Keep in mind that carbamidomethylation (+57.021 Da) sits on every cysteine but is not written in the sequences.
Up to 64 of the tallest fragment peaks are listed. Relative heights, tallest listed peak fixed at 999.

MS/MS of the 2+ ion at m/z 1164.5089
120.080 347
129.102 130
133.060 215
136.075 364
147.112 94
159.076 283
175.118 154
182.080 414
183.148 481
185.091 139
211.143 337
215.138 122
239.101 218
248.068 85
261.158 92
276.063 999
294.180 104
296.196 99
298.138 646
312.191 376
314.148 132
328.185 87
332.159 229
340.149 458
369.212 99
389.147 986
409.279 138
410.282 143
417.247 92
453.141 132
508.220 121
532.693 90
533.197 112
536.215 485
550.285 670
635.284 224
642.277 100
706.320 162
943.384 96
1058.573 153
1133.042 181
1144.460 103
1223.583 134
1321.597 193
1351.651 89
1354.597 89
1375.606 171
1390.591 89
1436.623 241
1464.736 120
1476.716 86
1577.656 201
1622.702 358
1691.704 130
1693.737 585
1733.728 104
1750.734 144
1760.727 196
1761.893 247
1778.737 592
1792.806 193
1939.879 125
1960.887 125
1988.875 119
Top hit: DCIFVAWDRPDSDGGSPITGY - near certain
Modified residues: only the fixed ones
Molecular formula: C102H146N26O35S
Monoisotopic mass: 2327.0165 Da
Backbone bonds with an ion: 14 of 20
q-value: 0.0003
Protein: Titin (Ttn, A2ASS6)
Protein's organism: Mus musculus
Measured neutral mass: 2327.003 Da
Specificity: one end was not made by the enzyme
Stretches of unproven order: D1-C2, R9-D11, S12-D13, P17-I18
Interpreted peaks: 120.080 [imm(F)]; 136.075 [imm(Y)]; 159.076 [internal-TG]; 182.080 [y1]; 183.148 [internal-PI-28]; 185.091 [internal-SP]; 211.143 [internal-PI]; 215.138 [internal-IT]; 239.101 [y2]; 248.068 [a2]; 261.158 [internal-IF]; 276.063 [b2]; 294.180 [internal-PIT-18]; 312.191 [internal-PIT]; 340.149 [y3]; 369.212 [internal-PITG]; 389.147 [b3]; 508.220 [a4]; 536.215 [b4]; 550.285 [y5]; 635.284 [b5]; 706.320 [b6]; 1321.597 [y13]; 1375.606 [b11]; 1436.623 [y14]; 1577.656 [b13]; 1622.702 [y15]; 1691.704 [b15]; 1693.737 [y16]; 1750.734 [a16]; 1760.727 [b16-18]; 1778.737 [b16]; 1792.806 [y17]; 1939.879 [y18]; 1960.887 [a18]; 1988.875 [b18]

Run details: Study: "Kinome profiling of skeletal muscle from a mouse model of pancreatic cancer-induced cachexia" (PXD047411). The sample originates from Mus musculus. Sample conditions: strain: C57BL/6J; material: quadriceps muscle; extract: multiplexed kinase inhibitor bead enrichment. Proteolytic enzyme: trypsin. Mass spectrometer: Q Exactive HF. Fragmentation method: HCD.